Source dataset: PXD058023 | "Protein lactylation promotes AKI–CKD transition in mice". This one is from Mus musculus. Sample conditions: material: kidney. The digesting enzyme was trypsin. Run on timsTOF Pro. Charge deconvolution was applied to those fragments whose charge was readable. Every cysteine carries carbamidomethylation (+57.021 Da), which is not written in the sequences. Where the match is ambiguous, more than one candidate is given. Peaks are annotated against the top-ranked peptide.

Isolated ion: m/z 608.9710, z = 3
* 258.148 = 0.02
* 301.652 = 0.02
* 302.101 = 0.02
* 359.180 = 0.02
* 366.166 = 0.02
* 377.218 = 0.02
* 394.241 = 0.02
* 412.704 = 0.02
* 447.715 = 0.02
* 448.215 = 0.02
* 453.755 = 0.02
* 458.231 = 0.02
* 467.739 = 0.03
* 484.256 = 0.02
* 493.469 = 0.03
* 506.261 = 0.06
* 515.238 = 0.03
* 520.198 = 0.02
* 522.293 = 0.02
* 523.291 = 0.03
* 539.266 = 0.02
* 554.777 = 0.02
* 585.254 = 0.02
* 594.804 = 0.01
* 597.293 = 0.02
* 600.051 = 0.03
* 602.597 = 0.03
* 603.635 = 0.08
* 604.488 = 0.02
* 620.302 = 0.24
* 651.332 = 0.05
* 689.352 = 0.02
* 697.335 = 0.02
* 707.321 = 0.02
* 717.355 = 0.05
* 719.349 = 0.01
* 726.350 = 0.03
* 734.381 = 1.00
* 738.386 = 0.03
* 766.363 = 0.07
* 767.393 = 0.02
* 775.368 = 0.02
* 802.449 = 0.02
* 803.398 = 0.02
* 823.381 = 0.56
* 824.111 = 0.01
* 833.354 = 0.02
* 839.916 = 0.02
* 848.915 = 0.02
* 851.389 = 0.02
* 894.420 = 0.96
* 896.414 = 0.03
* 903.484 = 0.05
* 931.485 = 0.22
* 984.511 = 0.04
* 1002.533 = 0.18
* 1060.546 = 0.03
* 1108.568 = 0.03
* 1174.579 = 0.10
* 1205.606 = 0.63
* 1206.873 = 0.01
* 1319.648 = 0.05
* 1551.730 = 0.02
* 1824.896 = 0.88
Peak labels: y2-H2O (258.148); b5-H2O 2+ (301.652); internal-GDE (302.101); b6 2+ (359.180); b3 (377.218); y8 2+ (447.715); y8 2+ isotope (448.215); b4 (506.261); y4 (522.293); y9 2+ (554.777); b5 (620.302); y5 (651.332); b6 (717.355); y6 (766.363); b13 2+ (775.368); y7 (823.381); b14 2+ (839.916); y14 2+ (848.915); y8 (894.420); b7 (931.485); b8-H2O (984.511); b8 (1002.533); y9 (1108.568); b10 (1174.579); y10 (1205.606); y11 (1319.648); precursor (1824.896)
Candidate sequences:
1. KFTENPK(hib)AGDEFVEK (prob. 0.90)
Modified residues: hydroxyisobutyrylation on K7
Theoretical neutral mass: 1823.8941 Da
Error: -1.6 ppm
Intensity explained: 70%
Bonds covered: 12 of 14
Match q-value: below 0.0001
From protein: Hydroxyacyl-coenzyme A dehydrogenase, mitochondrial (Hadh, Q61425)
Taxon: Mus musculus
Order not fixed by the main ion series: F2-T3, F12-V13